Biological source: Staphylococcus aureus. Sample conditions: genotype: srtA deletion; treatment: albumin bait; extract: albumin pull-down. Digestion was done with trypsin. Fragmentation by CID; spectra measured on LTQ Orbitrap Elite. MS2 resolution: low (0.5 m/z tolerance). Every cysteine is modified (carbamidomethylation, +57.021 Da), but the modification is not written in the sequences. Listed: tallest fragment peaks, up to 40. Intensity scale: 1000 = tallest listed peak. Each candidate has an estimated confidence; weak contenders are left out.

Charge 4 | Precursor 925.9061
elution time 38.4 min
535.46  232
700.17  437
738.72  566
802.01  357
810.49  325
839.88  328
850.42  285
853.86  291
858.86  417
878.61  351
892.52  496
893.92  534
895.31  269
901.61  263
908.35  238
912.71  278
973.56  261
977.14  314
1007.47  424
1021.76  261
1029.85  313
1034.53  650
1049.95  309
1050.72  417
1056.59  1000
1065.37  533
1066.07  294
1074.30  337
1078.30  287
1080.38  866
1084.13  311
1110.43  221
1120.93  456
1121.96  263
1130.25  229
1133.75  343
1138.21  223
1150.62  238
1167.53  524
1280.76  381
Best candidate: none found
Precursor neutral mass: 3699.595 Da